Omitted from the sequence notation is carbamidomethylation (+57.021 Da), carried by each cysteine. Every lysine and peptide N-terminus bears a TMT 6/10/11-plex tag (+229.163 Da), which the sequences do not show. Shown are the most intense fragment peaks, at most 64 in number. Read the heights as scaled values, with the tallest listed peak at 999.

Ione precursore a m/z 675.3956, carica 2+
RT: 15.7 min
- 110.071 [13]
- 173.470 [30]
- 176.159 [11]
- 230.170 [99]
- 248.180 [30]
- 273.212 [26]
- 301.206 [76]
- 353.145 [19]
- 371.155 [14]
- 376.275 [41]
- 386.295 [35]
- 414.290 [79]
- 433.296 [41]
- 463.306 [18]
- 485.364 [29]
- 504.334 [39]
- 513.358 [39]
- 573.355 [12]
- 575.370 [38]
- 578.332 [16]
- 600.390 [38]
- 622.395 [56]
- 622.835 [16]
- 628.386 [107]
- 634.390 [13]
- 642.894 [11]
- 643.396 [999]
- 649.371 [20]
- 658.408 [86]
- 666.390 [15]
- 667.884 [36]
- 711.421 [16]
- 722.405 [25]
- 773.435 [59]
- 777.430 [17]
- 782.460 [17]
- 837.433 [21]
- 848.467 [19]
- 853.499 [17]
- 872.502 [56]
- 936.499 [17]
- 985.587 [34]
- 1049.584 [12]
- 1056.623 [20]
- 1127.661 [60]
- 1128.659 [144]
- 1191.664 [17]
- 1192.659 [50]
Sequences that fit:
* AIVDM(ox)AAGK, 0.99
PTMs: oxidation on M5 | Elemental formula: C53[13C]8H106N12[15N]2O17S | Monoisotopic mass: 1348.7790 Da | Precursor mass error: -1.8 ppm | Matched intensity: 76% | Bonds covered: 8 of 8 | From protein: alcohol dehydrogenase (NADP(+)) (CTHT_0000590, G0RYU3) | Neutral mass: 1348.777 Da
Ion assignments:
- y(1) +K, 376.275
- y(2) +G, 433.296
- y(3) +A, 504.334
- y(4) +A, 575.370
- y(5) +M(ox), 722.405
- y(6) +D, 837.433
- y(7) +V, 936.499
- y(8) +I, 1049.584
- b(1) +A, 301.206
- b(2) +I, 414.290
- b(3) +V, 513.358
- b(4) +D, 628.386
- y(5)-CH4SO, 658.408
- y(6)-CH4SO, 773.435
- y(7)-CH4SO, 872.502
- y(8)-CH4SO, 985.587
- b(5)-CH4SO, 711.421
- b(6)-CH4SO, 782.460
- b(7)-CH4SO, 853.499
- a(1), 273.212
- a(2), 386.295
- a(3), 485.364
- a(4), 600.390
- p-CH4SO^2, 643.396
- p-H2O^2, 666.390
- intact tag, 230.170

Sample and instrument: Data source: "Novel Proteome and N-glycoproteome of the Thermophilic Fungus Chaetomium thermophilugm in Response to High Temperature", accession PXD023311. The sample material stems from Thermochaetoides thermophila. Conditions of this sample: strain: CGMCC 3.17990; material: mycelium; medium: CCM medium; time: 3 days growth; temperature: 30, 50 and 55 °C mixed in one TMT set; fraction: 5. Protein digestion was performed with trypsin. Instrument: Q Exactive Plus; fragmentation: HCD.